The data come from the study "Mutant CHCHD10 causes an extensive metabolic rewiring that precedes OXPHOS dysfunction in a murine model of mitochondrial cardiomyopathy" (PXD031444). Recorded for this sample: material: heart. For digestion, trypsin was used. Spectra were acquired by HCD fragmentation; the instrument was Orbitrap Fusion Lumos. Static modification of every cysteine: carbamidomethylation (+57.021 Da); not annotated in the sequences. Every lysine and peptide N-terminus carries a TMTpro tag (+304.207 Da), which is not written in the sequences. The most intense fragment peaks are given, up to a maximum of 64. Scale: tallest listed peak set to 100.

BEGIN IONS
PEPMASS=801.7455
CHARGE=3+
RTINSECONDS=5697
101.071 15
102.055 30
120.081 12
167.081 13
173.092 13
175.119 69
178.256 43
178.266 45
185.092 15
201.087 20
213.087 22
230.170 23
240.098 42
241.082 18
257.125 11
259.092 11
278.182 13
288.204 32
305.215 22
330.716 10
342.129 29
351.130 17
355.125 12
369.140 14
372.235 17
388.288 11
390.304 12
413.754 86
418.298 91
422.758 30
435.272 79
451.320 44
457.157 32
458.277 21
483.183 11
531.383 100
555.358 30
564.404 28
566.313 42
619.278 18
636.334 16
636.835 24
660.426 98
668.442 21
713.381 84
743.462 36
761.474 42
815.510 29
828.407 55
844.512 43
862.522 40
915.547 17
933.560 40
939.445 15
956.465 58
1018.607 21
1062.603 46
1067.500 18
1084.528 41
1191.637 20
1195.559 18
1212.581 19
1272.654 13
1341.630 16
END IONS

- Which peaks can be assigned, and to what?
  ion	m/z
y1	175.119
y2	288.204
y3	435.272
y4	566.313
y5	713.381
y6	828.407
y7	956.465
y8	1084.528
y9	1212.581
y10	1341.630
b1	418.298
b2	531.383
b3	660.426
b4	761.474
b5	862.522
b6	933.560
b7	1062.603
b8	1191.637
y7-NH3	939.445
y8-NH3	1067.500
y9-NH3	1195.559
b4-H2O	743.462
b5-H2O	844.512
b6-H2O	915.547
a1	390.304
internal TA	173.092
internal AE	201.087
internal EE-H2O	241.082
internal QQ	257.125
internal EE	259.092
Imm-Q	101.071
Imm-E	102.055
Imm-F	120.081
whole tag	305.215

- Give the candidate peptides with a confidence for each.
  LLETTAEEQQQDFMFLR (high)

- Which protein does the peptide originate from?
  tRNA methyltransferase 10 homolog C (Trmt10c, Q3UFY8), residues 160 to 176.